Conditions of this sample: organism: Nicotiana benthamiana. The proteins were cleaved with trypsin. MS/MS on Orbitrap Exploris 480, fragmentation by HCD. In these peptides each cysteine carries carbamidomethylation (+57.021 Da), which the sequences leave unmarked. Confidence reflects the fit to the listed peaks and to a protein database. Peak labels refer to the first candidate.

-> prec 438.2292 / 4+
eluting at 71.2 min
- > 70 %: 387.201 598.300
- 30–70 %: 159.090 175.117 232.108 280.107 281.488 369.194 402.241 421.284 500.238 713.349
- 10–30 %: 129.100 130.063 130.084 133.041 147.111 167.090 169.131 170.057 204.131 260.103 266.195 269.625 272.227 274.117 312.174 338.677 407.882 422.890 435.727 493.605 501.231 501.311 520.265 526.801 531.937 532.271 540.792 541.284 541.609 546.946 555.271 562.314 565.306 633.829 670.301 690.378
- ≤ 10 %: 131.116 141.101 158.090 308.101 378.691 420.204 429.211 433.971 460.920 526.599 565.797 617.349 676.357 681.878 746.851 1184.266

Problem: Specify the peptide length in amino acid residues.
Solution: Residues: 14.

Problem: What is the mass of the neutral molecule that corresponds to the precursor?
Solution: With 1.00728 as the proton mass, (m/z − 1.00728) × 4 = 1748.888 Da.

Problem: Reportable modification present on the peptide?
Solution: No, there is none to report.

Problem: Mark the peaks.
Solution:
  175.12 y1
  312.17 y2
  369.19 y3
  555.27 y4
  670.30 y5
  338.68 b5 2+
  387.20 b6 2+
  435.73 b7 2+
  540.79 b9 2+
  598.30 b10 2+
  158.09 y1-NH3
  269.63 y4-NH3 2+
  378.69 b6-NH3 2+
  433.97 p-NH3 4+
  159.09 W immonium

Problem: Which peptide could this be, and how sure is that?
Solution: SRFERPPPLDWGHR
Chance of being right: 99%

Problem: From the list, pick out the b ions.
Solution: b5, b6, b7, b9 and b10.